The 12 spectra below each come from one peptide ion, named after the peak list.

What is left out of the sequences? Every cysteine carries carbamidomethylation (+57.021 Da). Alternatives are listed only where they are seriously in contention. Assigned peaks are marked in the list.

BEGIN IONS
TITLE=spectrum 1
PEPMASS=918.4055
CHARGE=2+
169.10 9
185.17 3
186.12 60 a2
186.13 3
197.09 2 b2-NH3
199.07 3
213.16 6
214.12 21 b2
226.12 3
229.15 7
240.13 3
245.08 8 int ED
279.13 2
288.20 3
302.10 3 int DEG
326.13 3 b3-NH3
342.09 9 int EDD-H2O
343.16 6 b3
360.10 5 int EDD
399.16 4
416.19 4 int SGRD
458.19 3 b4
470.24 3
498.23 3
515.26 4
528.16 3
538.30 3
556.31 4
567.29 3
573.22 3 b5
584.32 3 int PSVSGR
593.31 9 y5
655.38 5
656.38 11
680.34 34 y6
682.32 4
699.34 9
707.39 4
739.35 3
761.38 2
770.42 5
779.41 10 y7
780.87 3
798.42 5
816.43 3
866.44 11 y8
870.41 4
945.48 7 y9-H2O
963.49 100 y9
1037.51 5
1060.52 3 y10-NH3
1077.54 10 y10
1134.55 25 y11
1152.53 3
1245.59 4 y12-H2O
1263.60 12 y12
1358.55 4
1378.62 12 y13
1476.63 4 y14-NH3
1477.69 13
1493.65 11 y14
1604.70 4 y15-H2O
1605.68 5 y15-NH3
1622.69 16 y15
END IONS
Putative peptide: NVEDDEGNPSVSGRDVF [0.99]
Mass error: -0.3 ppm
Matched intensity: 73%
Species: Caenorhabditis elegans

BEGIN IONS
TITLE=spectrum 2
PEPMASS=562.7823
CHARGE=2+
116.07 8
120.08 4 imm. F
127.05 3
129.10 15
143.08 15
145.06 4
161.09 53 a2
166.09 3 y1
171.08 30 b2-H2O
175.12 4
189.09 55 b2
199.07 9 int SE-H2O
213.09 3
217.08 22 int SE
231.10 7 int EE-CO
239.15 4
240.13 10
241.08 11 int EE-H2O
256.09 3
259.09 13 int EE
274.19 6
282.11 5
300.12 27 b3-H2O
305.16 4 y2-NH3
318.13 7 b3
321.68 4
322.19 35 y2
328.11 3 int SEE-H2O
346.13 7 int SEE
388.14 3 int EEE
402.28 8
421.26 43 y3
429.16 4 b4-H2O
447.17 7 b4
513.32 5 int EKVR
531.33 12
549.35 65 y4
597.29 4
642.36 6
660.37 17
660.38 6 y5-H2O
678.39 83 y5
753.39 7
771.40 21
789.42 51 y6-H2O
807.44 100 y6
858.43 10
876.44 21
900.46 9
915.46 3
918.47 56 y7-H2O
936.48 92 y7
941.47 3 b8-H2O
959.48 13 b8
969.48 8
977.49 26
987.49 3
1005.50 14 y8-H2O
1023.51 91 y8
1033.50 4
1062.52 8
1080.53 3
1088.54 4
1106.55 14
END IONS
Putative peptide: TSEEEKVRF [0.99]
Mass error: -0.8 ppm
Matched intensity: 77%
Species: Caenorhabditis elegans

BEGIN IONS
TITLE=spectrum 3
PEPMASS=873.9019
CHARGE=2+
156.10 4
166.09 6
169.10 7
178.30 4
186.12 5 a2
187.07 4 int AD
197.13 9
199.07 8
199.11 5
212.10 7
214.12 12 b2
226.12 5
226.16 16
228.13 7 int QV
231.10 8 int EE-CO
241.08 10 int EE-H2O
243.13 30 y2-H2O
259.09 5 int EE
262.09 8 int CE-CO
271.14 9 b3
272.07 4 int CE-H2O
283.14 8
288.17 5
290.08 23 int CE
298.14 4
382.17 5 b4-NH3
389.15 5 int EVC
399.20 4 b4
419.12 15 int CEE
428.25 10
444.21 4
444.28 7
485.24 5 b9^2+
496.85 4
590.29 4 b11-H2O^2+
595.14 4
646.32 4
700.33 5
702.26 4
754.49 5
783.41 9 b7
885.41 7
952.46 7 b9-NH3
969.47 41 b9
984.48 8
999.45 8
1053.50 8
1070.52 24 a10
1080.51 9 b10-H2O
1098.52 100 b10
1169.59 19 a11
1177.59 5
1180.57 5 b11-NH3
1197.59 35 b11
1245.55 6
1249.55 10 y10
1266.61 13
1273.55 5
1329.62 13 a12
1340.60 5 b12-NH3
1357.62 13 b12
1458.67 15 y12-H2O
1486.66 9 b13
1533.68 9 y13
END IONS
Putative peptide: VNGQVERADEVCEEL [0.99]
Mass error: +0.1 ppm
Matched intensity: 71%
Species: Caenorhabditis elegans

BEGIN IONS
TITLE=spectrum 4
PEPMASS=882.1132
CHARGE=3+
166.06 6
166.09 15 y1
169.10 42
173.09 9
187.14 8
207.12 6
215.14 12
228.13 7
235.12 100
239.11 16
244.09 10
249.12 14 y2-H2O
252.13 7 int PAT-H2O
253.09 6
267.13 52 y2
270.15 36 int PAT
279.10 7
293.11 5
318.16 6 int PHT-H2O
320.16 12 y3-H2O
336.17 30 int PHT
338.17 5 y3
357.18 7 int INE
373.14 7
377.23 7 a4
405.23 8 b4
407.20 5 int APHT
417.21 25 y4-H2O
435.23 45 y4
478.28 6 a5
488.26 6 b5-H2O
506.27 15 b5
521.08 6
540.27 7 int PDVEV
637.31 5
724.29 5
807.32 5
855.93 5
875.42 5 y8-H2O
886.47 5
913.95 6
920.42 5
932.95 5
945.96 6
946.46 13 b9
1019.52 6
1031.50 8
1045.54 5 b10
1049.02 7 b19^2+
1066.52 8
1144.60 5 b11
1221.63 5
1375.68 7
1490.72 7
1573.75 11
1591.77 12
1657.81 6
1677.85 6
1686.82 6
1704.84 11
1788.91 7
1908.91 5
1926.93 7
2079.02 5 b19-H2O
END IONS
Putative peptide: VAPHTPDVEVVKHDINEDTIPATF [0.90]
Mass error: -0.1 ppm
Matched intensity: 46%
Species: Caenorhabditis elegans

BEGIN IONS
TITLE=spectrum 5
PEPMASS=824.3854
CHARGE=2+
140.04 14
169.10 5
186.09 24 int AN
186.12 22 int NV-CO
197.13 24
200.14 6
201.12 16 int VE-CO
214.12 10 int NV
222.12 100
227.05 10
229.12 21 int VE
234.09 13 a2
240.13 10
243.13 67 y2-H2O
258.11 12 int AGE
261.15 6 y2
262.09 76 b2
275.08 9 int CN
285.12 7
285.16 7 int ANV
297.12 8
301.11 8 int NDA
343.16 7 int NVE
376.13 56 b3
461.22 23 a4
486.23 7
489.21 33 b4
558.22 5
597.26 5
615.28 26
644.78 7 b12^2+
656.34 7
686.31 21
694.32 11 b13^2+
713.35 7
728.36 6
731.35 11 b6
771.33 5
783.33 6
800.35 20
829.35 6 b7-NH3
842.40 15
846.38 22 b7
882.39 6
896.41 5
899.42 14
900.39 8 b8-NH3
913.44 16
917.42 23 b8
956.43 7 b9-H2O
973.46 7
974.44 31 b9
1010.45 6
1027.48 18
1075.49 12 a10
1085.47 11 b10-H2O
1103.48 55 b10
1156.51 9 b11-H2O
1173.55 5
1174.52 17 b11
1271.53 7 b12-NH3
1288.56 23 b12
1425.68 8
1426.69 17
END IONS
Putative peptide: TCNIKNDAGEANVEL [0.99]
Mass error: -0.5 ppm
Matched intensity: 62%
Species: Caenorhabditis elegans

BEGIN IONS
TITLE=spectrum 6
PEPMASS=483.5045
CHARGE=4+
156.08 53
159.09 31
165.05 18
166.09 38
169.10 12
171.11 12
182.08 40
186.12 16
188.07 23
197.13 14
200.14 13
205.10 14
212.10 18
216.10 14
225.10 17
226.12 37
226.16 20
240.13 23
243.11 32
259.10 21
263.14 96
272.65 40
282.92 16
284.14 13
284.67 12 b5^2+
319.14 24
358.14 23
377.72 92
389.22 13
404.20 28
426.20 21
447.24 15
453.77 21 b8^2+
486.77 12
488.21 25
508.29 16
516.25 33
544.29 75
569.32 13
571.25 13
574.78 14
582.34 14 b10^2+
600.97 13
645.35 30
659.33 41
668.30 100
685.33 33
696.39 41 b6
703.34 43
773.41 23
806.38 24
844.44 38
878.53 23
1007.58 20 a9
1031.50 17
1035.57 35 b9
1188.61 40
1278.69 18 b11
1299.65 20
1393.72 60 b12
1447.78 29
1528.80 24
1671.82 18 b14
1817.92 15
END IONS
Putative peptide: RPTGRQPLEKDDYDKL [0.90]
Mass error: -1.0 ppm
Matched intensity: 13%
Species: Caenorhabditis elegans

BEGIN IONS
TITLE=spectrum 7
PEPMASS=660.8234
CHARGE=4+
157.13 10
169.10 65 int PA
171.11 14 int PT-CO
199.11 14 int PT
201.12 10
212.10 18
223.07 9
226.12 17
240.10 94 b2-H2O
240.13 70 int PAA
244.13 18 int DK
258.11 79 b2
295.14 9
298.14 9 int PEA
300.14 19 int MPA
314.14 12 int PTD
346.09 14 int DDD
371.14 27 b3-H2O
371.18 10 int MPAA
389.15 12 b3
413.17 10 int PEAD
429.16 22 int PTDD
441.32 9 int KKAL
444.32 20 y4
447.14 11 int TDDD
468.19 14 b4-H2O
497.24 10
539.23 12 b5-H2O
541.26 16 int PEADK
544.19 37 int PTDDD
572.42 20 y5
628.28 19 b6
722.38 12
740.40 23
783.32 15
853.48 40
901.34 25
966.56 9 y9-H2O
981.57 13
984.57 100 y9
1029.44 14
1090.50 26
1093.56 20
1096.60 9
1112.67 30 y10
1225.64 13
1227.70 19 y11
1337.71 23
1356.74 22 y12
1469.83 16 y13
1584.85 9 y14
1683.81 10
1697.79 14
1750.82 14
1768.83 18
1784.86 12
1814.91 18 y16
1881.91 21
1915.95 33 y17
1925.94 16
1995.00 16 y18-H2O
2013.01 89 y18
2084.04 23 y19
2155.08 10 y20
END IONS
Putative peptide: EQMPAAPTDDDLEDKPEADKKALL [0.99]
Mass error: +0.3 ppm
Matched intensity: 71%
Species: Caenorhabditis elegans

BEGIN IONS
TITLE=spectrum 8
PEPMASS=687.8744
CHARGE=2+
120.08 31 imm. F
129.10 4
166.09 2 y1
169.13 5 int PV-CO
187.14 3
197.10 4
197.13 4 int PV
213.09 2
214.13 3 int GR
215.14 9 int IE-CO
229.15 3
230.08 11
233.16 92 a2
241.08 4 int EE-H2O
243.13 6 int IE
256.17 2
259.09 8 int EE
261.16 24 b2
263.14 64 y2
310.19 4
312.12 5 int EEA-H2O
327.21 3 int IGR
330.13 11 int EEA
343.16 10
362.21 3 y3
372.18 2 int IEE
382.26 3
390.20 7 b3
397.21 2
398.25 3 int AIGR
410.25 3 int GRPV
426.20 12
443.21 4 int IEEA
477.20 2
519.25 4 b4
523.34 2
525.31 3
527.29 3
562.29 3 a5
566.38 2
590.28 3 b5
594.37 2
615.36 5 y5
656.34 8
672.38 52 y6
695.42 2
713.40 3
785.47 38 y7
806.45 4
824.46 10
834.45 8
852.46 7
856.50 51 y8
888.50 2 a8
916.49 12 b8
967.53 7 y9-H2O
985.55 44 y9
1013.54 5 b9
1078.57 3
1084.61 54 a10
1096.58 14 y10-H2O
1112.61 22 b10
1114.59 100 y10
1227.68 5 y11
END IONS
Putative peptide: FIEEAIGRPVPF [0.99]
Mass error: -0.1 ppm
Matched intensity: 86%
Species: Caenorhabditis elegans

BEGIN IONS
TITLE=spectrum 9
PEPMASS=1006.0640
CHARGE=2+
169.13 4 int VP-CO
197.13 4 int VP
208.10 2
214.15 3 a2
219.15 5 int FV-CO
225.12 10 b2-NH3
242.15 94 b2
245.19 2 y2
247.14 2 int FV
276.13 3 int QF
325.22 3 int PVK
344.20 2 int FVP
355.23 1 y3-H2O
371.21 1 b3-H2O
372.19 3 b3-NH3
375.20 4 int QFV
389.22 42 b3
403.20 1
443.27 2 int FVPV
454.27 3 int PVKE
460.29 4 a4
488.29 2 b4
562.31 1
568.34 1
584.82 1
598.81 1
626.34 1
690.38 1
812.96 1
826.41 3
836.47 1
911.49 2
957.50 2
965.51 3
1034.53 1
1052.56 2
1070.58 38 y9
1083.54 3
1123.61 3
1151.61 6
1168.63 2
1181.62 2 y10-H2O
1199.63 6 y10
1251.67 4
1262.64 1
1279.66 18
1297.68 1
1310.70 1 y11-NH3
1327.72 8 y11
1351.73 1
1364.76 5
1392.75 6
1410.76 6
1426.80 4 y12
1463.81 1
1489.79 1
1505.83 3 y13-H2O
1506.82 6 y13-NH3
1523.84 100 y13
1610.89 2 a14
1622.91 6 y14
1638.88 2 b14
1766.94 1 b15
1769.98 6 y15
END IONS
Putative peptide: LQFVPVKEPREESVQIL [0.99]
Mass error: -0.8 ppm
Matched intensity: 82%
Species: Caenorhabditis elegans

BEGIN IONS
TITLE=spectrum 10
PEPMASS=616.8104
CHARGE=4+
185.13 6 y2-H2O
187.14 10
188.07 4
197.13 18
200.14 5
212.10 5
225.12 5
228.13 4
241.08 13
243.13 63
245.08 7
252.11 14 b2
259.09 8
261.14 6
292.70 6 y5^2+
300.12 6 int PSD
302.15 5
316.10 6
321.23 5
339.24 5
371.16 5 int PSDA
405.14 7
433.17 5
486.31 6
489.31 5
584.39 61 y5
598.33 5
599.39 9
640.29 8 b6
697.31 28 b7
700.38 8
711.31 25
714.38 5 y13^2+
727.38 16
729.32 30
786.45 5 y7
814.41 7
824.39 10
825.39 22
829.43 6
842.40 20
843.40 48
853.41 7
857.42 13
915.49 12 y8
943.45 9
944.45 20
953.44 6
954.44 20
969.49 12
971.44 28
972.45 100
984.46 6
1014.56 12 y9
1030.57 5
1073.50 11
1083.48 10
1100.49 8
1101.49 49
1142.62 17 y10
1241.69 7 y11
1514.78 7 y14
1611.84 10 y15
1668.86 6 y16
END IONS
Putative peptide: HNPSFGGVGPSDAVQVESDPRKAL [0.99]
Mass error: -0.7 ppm
Matched intensity: 24%
Species: Caenorhabditis elegans

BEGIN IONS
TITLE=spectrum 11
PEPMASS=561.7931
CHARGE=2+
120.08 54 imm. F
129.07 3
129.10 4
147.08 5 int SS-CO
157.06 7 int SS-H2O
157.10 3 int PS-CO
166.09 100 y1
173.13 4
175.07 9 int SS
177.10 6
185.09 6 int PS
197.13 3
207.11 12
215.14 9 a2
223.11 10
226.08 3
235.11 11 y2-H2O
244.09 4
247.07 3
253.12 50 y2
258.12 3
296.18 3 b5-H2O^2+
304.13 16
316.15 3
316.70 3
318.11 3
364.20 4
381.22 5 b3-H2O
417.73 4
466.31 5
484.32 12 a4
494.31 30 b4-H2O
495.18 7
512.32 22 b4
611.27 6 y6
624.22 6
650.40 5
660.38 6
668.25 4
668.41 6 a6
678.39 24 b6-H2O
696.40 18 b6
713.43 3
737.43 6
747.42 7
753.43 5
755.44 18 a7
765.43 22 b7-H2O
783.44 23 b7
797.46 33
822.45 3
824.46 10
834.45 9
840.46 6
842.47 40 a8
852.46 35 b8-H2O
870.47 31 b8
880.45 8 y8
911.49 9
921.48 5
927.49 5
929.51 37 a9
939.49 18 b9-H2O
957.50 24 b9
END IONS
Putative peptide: ELRIPSSSSF [0.99]
Mass error: -0.0 ppm
Matched intensity: 74%
Species: Caenorhabditis elegans

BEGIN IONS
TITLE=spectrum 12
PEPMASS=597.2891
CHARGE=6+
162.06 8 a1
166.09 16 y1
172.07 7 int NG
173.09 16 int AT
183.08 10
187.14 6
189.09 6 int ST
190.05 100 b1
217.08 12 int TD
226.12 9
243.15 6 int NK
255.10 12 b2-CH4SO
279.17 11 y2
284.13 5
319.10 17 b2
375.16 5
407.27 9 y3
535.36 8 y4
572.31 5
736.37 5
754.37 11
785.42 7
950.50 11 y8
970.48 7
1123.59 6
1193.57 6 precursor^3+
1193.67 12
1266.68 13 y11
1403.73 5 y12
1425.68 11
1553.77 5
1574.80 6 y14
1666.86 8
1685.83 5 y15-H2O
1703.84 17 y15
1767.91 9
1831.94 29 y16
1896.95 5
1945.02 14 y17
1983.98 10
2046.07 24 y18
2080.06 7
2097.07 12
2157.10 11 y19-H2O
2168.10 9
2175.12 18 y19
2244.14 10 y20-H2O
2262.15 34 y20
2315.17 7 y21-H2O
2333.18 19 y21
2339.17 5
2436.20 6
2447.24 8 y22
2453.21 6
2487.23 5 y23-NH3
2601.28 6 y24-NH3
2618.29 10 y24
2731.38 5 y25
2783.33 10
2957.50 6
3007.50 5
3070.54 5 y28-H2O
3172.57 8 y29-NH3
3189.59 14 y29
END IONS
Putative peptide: (+42.01)-M(+15.99)EATDNKINGNASETIKENGHSTKGNEDKKIF [0.99]
Mass error: -1.3 ppm
Matched intensity: 72%
Species: Caenorhabditis elegans

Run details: Sample source (organism): Caenorhabditis elegans. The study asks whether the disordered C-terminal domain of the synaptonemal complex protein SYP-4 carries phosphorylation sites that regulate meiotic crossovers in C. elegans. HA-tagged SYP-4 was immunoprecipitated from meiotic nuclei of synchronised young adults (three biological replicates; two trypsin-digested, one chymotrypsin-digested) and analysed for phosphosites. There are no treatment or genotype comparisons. The sample was digested using chymotrypsin.